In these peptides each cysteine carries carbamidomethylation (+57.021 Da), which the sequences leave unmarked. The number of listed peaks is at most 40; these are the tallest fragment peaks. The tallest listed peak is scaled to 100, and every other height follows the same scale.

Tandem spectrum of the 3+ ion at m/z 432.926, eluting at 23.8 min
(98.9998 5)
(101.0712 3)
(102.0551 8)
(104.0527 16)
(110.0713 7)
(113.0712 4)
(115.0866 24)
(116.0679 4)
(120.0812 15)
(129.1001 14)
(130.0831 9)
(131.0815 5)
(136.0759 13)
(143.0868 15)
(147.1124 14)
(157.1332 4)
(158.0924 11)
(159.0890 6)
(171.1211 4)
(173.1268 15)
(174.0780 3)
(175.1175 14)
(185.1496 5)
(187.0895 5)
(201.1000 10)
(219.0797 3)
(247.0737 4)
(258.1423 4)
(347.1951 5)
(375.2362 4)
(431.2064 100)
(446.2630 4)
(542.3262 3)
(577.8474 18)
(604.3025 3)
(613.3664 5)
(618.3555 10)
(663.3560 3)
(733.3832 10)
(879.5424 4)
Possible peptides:
1. AAAARPTVLVAEK (0.99)
Mods: none | Formula: C57H101N17O17 | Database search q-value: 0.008 | Neutral mass: 1295.756 Da
Identified fragments:
ion	m/z
a2	115.0866
y11^2	577.8474
y1	147.1124
immonium E	102.0551
y3	347.1951
y12^2	613.3664
y2-H2O	258.1423
y4	446.2630
y10^2	542.3262

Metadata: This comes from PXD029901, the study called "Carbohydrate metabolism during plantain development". The sample was taken from Musa AAB Group. Experimental condition: material: fruit pulp; extract: phenol extraction, ammonium acetate precipitation, tryptic digest. Cleavage enzyme: trypsin. The instrument was Q Exactive.